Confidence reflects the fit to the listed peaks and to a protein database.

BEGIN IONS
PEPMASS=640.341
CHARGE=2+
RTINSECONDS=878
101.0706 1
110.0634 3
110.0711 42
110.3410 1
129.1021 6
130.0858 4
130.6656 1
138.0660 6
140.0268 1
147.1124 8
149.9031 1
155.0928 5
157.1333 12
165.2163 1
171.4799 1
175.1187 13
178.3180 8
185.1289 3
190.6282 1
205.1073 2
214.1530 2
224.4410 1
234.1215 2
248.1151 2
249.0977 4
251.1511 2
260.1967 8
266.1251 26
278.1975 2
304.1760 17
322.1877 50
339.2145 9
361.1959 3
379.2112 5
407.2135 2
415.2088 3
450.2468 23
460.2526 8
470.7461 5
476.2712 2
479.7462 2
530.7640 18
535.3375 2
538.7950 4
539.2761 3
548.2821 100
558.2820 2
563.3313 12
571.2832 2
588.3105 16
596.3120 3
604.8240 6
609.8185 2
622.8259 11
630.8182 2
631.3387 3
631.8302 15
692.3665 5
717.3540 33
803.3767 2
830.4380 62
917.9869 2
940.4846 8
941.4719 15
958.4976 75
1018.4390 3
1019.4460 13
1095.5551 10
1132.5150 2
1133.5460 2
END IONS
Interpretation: ALHQIEQGVER
Estimated confidence: 0.99
Chemical formula: C54H90N18O18 | Explained intensity: 79% | Cleavages seen: 8 of 10 | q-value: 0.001 | Observed mass: 1278.667 Da
What each peak is: 101.0706 -> imm Q, 110.0711 -> imm H, 157.1333 -> a2, 175.1187 -> y1, 185.1289 -> b2, 251.1511 -> int. LH, 266.1251 -> int. HQ, 304.1760 -> b3-H2O, 322.1877 -> b3, 379.2112 -> int. LHQ, 407.2135 -> y7-NH3++, 450.2468 -> b4, 460.2526 -> y4, 470.7461 -> y8-H2O++, 535.3375 -> a5, 539.2761 -> y9-H2O++, 548.2821 -> y9++, 563.3313 -> b5, 571.2832 -> y5-NH3, 588.3105 -> y5, 596.3120 -> y10-NH3++, 604.8240 -> y10++, 631.3387 -> parent-H2O++, 631.8302 -> parent-NH3++, 717.3540 -> y6, 830.4380 -> y7, 940.4846 -> y8-H2O, 941.4719 -> y8-NH3, 958.4976 -> y8, 1095.5551 -> y9

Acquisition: This one is from Xenopus laevis. Conditions of this sample: material: egg extract replicating chromatin; fraction: band 04. Proteins were proteolysed with trypsin. The instrument used was Orbitrap Fusion Lumos.